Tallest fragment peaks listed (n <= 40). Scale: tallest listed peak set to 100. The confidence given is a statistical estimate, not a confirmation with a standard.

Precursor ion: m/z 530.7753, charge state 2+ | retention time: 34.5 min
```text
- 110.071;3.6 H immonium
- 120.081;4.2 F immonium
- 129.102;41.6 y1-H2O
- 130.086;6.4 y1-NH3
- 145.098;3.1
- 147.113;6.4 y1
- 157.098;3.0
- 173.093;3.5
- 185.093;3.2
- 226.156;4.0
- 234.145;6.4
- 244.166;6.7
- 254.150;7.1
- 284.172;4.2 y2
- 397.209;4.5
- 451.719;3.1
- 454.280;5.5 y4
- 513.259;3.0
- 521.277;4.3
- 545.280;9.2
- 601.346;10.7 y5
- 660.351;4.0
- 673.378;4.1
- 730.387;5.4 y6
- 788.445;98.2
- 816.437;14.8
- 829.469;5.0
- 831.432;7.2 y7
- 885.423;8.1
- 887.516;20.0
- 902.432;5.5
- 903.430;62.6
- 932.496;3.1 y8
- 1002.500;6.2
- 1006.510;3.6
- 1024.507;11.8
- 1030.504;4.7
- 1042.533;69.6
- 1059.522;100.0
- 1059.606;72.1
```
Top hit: QTTEFGIHK
Probability: 0.90
Formula: C47H73N13O15; Theoretical neutral mass: 1059.5349 Da; Mass error: +1.1 ppm; Explained intensity: 15%; Species: Homo sapiens

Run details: Species of origin: Homo sapiens. Sample conditions: material: primary tumor tissue (colon); clinical group: colorectal adenocarcinoma; extract: HLA class I peptides (W6/32 immunoprecipitation). Proteolytic digestion was not part of the sample preparation. Instrument = Orbitrap Ascend.